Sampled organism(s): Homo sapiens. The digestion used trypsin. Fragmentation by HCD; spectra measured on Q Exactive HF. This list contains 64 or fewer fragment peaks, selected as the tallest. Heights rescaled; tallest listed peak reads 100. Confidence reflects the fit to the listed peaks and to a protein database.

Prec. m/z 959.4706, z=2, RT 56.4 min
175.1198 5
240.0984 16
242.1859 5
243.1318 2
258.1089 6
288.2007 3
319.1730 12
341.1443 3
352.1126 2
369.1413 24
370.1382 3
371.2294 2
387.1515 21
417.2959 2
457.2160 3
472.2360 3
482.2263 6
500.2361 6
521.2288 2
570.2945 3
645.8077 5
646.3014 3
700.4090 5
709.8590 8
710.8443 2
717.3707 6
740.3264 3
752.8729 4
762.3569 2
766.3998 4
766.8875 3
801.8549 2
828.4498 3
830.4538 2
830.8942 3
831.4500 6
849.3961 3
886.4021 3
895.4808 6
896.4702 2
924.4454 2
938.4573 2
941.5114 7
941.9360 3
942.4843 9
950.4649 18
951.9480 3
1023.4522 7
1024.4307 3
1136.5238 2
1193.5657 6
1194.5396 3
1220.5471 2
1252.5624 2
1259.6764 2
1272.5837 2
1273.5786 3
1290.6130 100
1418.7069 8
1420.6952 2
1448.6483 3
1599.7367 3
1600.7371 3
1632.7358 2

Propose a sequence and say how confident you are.
EQELKPGLC[+71.0371]SGALSDSGR
ID confidence: very likely

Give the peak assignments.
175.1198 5 y1
240.0984 16 b2-H2O
242.1859 5 internal LK
243.1318 2 internal EL
258.1089 6 b2
288.2007 3 none
319.1730 12 y3
341.1443 3 none
352.1126 2 none
369.1413 24 b3-H2O
370.1382 3 none
371.2294 2 internal ELK
387.1515 21 b3
417.2959 2 none
457.2160 3 none
472.2360 3 none
482.2263 6 b4-H2O
500.2361 6 b4
521.2288 2 y5
570.2945 3 none
645.8077 5 y13 2+
646.3014 3 none
700.4090 5 none
709.8590 8 y14 2+
710.8443 2 none
717.3707 6 none
740.3264 3 none
752.8729 4 none
762.3569 2 none
766.3998 4 y15 2+
766.8875 3 none
801.8549 2 none
828.4498 3 none
830.4538 2 none
830.8942 3 none
831.4500 6 none
849.3961 3 y9
886.4021 3 none
895.4808 6 b8
896.4702 2 none
924.4454 2 none
938.4573 2 none
941.5114 7 none
941.9360 3 none
942.4843 9 none
950.4649 18 precursor-H2O 2+
951.9480 3 none
1023.4522 7 y10
1024.4307 3 none
1136.5238 2 y11
1193.5657 6 y12
1194.5396 3 none
1220.5471 2 none
1252.5624 2 none
1259.6764 2 none
1272.5837 2 y13-H2O
1273.5786 3 y13-NH3
1290.6130 100 y13
1418.7069 8 y14
1420.6952 2 none
1448.6483 3 none
1599.7367 3 none
1600.7371 3 none
1632.7358 2 none

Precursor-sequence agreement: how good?
Using the theoretical m/z of 959.4704, one obtains an error of +0.2 ppm.

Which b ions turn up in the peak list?
b2, b3, b4 and b8.

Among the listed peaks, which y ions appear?
y1, y3, y5, y9, y10, y11, y12, y13, y14 and y15.

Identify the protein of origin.
Leucine zipper putative tumor suppressor 1 (LZTS1, Q9Y250), residues 159 to 176.